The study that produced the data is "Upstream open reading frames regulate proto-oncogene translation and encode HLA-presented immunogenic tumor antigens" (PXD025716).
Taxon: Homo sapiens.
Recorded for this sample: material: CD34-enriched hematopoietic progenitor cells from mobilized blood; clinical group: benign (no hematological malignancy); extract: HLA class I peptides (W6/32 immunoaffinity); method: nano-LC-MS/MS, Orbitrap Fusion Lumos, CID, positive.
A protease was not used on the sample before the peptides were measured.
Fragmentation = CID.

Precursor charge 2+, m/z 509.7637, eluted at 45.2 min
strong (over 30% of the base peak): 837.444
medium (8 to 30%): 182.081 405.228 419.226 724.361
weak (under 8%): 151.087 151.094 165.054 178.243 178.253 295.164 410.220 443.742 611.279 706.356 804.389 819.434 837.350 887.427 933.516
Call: ITDHGSLIY - 99%
PTMs: none | Calculated mass: 1017.5131 Da | Error: -0.3 ppm | Share of listed intensity explained: 82% | Protein: E3 ubiquitin-protein ligase TRIM21 (TRIM21, P19474) | Neutral mass: 1017.513 Da
Assigned peaks: 837.444: b8 | 182.081: y1 | 724.361: b7 | 419.226: b8²⁺ | 410.220: b8-H2O²⁺ | 295.164: y2 | 611.279: b6 | 804.389: y7 | 887.427: y8-H2O | 819.434: b8-H2O | 706.356: b7-H2O